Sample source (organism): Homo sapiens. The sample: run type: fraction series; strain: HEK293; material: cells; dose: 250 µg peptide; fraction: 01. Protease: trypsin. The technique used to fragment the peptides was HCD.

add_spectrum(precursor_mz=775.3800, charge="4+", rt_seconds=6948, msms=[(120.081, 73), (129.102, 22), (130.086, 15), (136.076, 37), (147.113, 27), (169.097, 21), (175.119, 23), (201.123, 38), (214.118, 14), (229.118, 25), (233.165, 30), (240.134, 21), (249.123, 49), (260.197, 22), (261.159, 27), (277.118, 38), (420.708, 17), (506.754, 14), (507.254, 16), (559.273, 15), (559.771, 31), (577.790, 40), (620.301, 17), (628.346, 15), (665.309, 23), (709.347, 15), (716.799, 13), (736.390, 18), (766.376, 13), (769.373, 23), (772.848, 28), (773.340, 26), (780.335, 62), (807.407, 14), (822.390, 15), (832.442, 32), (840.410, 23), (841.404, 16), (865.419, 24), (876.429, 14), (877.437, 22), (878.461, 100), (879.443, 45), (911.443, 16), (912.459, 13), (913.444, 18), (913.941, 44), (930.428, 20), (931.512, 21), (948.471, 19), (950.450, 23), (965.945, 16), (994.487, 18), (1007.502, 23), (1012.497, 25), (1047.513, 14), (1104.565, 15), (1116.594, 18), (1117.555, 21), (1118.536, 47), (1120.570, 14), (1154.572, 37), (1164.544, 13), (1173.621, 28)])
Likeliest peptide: IFPPETSASVAATPPPSTASAPAAVN[Deamidated]SSASADK (highly likely, 90%)
Modifications: deamidation on N26 | Molecular formula: C134H212N34O50 | Monoisotopic mass: 3097.5092 Da | Intensity explained: 30% | Observed mass: 3097.491 Da | Order not fixed by the main ion series: I1-F2, P3-T13, P15-A21, P22-A23, A24-V25, S27-D32
Assignments:
y1	147.113
y7	665.309
y8	780.335
y10	950.450
y12	1118.536
y12++	559.771
y19++	865.419
y20++	913.941
b2	261.159
y1-H2O	129.102
y1-NH3	130.086
b9-H2O	912.459
a2	233.165
int APA	240.134
Imm-F	120.081